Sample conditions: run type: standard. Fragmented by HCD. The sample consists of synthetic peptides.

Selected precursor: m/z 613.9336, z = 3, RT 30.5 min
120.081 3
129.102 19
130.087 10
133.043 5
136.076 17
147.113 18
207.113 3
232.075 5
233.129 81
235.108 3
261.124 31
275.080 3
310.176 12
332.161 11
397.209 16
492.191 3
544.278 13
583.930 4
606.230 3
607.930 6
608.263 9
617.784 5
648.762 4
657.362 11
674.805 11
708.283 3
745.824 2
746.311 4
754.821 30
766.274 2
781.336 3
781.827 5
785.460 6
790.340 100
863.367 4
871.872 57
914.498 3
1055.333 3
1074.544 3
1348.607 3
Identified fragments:
ion	m/z
Imm-F	120.081
y1-H2O+	129.102
y1-NH3+	130.087
Imm-C(cam)	133.043
Imm-Y	136.076
y1+	147.113
int YA-CO	207.113
int AC[Carbamidomethyl]	232.075
a2+	233.129
int YA	235.108
b2+	261.124
int C[Carbamidomethyl]N	275.080
y2+	310.176
b3+	332.161
y3+	397.209
b4+	492.191
y4+	544.278
b5+	606.230
parent-H2O+++	607.930
parent-NH3+++	608.263
y9++	617.784
b10++	648.762
y5+	657.362
y10++	674.805
y11-NH3++	746.311
y11++	754.821
y12-H2O++	781.336
y12-NH3++	781.827
y6+	785.460
y12++	790.340
y13++	871.872
y7+	914.498
b8+	1055.333
y10+	1348.607
Possible identities:
1. PYAC[Carbamidomethyl]NC[Carbamidomethyl]C[Carbamidomethyl]EKLFSYK (confidence 0.99)
Mods: carbamidomethylation on C4, carbamidomethylation on C6 and carbamidomethylation on C7 | Monoisotopic mass: 1838.7790 Da | Share of listed intensity explained: 97% | Bonds covered: 12 of 13 | Order taken from the database: none